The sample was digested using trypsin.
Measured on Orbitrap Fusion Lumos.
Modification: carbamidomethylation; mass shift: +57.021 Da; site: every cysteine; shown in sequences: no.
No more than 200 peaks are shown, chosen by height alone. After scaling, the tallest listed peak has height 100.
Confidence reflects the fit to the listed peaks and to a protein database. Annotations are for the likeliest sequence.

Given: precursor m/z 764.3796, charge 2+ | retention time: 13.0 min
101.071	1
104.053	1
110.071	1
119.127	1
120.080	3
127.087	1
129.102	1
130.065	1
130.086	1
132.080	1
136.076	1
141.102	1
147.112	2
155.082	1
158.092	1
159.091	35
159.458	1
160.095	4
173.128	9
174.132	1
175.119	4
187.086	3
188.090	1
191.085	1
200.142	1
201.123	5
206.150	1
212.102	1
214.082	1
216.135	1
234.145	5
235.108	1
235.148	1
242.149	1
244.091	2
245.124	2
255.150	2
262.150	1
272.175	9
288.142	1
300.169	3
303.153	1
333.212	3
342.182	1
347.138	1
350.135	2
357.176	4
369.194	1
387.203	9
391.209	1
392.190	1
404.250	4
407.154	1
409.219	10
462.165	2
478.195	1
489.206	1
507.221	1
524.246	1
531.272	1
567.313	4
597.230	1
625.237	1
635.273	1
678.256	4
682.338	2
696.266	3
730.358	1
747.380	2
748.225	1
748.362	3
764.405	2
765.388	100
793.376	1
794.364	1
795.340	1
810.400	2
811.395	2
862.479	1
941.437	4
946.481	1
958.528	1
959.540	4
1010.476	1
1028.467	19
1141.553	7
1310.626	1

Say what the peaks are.
101.071: imm. Q, 104.053: imm. M, 129.102: y1-H2O+, 130.086: y1-NH3+, 136.076: imm. Y, 147.112: y1+, 159.091: imm. W, 160.095: imm. W isotope, 173.128: a2+, 174.132: a2+ isotope, 201.123: b2+, 216.135: y2-H2O+, 234.145: y2+, 235.108: int(YA), 235.148: y2+ isotope, 244.091: int(QD), 272.175: int(LW-CO), 300.169: int(LW), 333.212: y3+, 347.138: int(SMQ), 350.135: int(DYA), 369.194: b3-H2O+, 387.203: b3+, 404.250: y4+, 407.154: int(QDY), 462.165: int(SMQD), 478.195: int(QDYA), 567.313: y5+, 682.338: y6+, 793.376: y7-NH3+, 810.400: y7+, 941.437: y8+, 1028.467: y9+, 1141.553: y10+

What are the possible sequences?
SLWISMQDYAVSK (0.99)